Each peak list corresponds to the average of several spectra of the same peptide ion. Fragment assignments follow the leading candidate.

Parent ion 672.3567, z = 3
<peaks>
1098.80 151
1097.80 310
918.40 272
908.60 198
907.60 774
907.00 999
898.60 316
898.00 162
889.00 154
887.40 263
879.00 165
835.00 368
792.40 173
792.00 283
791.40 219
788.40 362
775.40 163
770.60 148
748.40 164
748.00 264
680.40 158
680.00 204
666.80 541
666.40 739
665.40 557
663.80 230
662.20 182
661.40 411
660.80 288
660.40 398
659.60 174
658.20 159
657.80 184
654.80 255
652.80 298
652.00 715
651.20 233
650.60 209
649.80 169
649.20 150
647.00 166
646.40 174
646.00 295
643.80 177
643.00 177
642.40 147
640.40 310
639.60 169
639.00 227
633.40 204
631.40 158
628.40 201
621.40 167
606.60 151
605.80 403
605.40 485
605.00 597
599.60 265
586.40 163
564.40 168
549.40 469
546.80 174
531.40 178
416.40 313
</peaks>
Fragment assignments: [(416.40, "y3"), (531.40, "y4"), (660.40, "y5"), (788.40, "y6"), (887.40, "y7"), (1097.80, "y9"), (549.40, "y9 2+"), (748.00, "y12 2+"), (835.00, "y14 2+"), (907.00, "y16 2+"), (658.20, "b7"), (918.40, "b9"), (642.40, "y5-H2O"), (791.40, "y13 2+ or b15-H2O 2+"), (666.40, "precursor-H2O 3+"), (1098.80, "y9 13C")]
Best candidate: TTGSSSHFLPIVQEDKLR (0.99)
Mods: none
Calculated mass: 2014.0484 Da
Backbone bonds with an ion: 10 of 17
Order taken from the database: G3-S4, F8-L9, P10-I11, K16-R18

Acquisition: Sample: Danio rerio. The method of fragmentation was CID. MS2 resolution: low (0.5 m/z tolerance).